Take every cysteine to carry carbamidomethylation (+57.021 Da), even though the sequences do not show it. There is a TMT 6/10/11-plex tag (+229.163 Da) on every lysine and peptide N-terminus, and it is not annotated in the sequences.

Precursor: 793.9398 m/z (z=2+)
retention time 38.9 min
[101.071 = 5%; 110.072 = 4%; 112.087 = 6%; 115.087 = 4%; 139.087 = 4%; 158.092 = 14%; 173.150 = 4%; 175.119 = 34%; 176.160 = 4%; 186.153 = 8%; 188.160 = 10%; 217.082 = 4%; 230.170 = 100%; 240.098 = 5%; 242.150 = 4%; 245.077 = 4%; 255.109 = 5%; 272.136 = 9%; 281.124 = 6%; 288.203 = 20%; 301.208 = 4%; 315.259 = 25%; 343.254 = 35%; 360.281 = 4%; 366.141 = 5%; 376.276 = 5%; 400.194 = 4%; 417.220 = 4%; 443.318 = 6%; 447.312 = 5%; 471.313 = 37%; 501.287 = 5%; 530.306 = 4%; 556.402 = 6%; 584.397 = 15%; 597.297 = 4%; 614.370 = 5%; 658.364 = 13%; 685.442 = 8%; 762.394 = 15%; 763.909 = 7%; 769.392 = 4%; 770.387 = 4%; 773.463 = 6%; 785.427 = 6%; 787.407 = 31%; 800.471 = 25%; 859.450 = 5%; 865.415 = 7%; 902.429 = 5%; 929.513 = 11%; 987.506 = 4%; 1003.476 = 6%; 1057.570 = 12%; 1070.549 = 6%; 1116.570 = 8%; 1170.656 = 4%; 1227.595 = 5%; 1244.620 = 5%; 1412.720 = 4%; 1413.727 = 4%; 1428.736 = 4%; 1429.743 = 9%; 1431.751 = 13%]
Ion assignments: y1 175.119, y3 417.220, y4 530.306, y5 658.364, y6 787.407, y7 902.429, y8 1003.476, y9 1116.570, y10 1244.620, b1 343.254, b2 471.313, b3 584.397, b4 685.442, b5 800.471, b6 929.513, b7 1057.570, b8 1170.656, y1-NH3 158.092, y2-NH3 272.136, y3-NH3 400.194, y6-H2O 769.392, y6-NH3 770.387, y10-NH3 1227.595, a1 315.259, a2 443.318, a3 556.402, precursor-NH3++ 785.427, TD internal 217.082, QL internal 242.150, DE internal 245.077, Q immonium 101.071, R-NH3 immonium 112.087, intact tag 230.170
First choice: LQLTDEQLQNR, 0.99
Intensity explained: 70%
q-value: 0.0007
Measured neutral mass: 1585.865 Da

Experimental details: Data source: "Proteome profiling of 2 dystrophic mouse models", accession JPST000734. Origin (species): Mus musculus. For digestion, trypsin was used. Mass spectrometer Q Exactive, fragmentation HCD.